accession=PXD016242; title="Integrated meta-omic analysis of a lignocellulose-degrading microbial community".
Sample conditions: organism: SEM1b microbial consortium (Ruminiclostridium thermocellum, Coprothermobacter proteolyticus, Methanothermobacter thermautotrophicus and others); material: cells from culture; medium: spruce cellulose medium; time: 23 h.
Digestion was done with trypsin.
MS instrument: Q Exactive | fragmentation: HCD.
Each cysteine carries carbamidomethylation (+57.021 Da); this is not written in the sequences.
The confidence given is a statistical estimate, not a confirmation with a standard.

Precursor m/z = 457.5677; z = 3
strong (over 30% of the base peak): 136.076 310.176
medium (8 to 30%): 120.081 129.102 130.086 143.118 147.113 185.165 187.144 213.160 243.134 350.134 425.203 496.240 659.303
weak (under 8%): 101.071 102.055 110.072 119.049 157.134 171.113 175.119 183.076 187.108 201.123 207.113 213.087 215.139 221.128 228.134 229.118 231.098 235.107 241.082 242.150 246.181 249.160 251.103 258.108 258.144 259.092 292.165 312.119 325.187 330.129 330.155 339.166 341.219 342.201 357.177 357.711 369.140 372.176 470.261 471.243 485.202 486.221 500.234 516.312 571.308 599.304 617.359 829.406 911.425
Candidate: VLEEAGLYADYK
Conf.: very strong, 99%
Mass error: +3.4 ppm
Intensity explained: 79%
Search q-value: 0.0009
Organism: Thermoclostridium stercorarium
Peaks accounted for: immonium Y at 136.076 | y2 at 310.176 | y1-H2O at 129.102 | y1 at 147.113 | y5 at 659.303 | y4 at 496.240 | a2 at 185.165 | YAD internal at 350.134 | y1-NH3 at 130.086 | b2 at 213.160 | y3 at 425.203 | LE internal at 243.134 | GL-CO internal at 143.118 | YA-CO internal at 207.113 | LE-CO internal at 215.139 | immonium E at 102.055 | YA internal at 235.107 | EEA-H2O internal at 312.119 | EE internal at 259.092 | b6 at 599.304 | y2-H2O at 292.165 | LEE internal at 372.176 | y5²⁺ at 330.155 | EE-H2O internal at 241.082 | GL internal at 171.113 | EAG internal at 258.108 | EE-CO internal at 231.098 | EEA internal at 330.129 | b4 at 471.243 | AGL internal at 242.150 | b3 at 342.201 | y7 at 829.406 | a6 at 571.308